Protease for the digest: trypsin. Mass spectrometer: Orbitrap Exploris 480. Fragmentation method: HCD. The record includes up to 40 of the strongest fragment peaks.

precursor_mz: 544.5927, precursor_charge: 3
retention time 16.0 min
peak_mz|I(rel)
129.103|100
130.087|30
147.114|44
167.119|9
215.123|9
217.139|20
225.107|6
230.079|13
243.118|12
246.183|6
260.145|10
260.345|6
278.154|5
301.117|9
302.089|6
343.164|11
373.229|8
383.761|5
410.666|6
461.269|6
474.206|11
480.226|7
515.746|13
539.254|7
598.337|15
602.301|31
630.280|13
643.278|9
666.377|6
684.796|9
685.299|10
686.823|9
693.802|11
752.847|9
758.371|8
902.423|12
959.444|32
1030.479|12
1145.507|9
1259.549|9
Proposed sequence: KMINDAGGSC[Carbamidomethyl]HNTVK
Probability correct: 99%
Chemical formula: C65H110N22O23S2; Calculated mass: 1630.7556 Da; Mass error: +0.4 ppm; Share of listed intensity explained: 82%; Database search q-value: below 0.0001; Measured neutral mass: 1630.756 Da; Stretches of unproven order: K1-M2, G8-S9, H11-N12
Matched peaks: y1-H2O (129.103); y1-NH3 (130.087); y1 (147.114); internal ND (230.079); b2-NH3 (243.118); y2 (246.183); b2 (260.145); internal NDA (301.117); internal IND (343.164); b3 (373.229); internal MIND (474.206); y9^2 (480.226); y10^2 (515.746); y5 (598.337); b5 (602.301); y12^2 (630.280); b12^2 (643.278); b13-H2O^2 (684.796); b13-H2O^2 M+1 (685.299); y13^2 (686.823); b13^2 (693.802); y6 (758.371); y8 (902.423); y9 (959.444); y10 (1030.479); y11 (1145.507); y12 (1259.549)